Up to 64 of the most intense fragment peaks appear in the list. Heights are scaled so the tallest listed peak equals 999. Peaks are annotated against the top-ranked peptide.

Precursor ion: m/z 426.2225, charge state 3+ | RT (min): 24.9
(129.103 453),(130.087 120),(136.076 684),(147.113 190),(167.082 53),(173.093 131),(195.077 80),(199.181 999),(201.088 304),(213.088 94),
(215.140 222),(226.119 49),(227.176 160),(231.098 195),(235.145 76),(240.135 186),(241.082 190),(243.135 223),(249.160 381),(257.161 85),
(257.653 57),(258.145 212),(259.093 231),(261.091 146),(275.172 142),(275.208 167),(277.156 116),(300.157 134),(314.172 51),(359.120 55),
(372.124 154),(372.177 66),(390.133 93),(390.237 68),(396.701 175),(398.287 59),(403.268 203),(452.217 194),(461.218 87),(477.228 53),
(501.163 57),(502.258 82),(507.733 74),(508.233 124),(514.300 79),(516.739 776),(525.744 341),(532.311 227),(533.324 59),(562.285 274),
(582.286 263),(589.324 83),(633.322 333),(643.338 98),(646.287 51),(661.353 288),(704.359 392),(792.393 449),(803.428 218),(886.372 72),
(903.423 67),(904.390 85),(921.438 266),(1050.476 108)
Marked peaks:
y1+ +K	147.113
y2+ +Q	275.172
y3+ +K	403.268
y4+ +E	532.311
y5+ +E	661.353
y6+ +M	792.393
y6++	396.701
y7+ +E	921.438
y7++	461.218
y8+ +E	1050.476
y8++	525.744
y9++ +I	582.286
b2+ +LI	227.176
y1-H2O+	129.103
y1-NH3+	130.087
y2-H2O+	257.161
y2-NH3+	258.145
y4-H2O+	514.300
y4-H2O++	257.653
y5-H2O+	643.338
y7-H2O+	903.423
y7-H2O++	452.217
y8-H2O++	516.739
a2+	199.181
internal IE-CO	215.140
internal EE-CO	231.098
internal EE-H2O	241.082
internal IE	243.135
internal EE	259.093
internal EM	261.091
internal EEM-H2O	372.124
internal IEE	372.177
internal EEM	390.133
Sequences that fit:
  LIEEMEEKQK (prob. 0.99)
Calculated mass: 1275.6381 Da
Explained intensity: 62%
Bond coverage: 9 of 9
Taxon: Homo sapiens
Neutral mass: 1275.646 Da
Order not fixed by the main ion series: none

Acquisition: The analysed material came from Homo sapiens. The peptides come from proteins digested with trypsin. Fragmented using HCD.